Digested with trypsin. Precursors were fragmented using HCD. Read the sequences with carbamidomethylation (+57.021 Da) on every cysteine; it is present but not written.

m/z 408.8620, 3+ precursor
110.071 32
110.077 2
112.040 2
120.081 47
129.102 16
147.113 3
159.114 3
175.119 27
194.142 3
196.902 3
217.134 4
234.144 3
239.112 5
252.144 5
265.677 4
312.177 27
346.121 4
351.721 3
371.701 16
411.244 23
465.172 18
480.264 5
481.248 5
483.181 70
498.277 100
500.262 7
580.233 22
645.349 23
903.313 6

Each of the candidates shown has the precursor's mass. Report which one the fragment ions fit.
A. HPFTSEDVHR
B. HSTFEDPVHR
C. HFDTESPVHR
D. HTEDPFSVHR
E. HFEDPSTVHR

The answer is D, HTEDPFSVHR. Tally of matched b and y ions: 3 for A, 3 for B, 3 for C, 9 for D and 3 for E.

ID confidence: 99%
Fragment assignments: y4 at 498.277; b4 at 483.181; imm F at 120.081; imm H at 110.071; y1 at 175.119; y2 at 312.177; y5 at 645.349; y3 at 411.244; b5 at 580.233; b4-H2O at 465.172; y6 2+ at 371.701; y4-NH3 at 481.248; b2 at 239.112; y4-H2O at 480.264; int TED at 346.121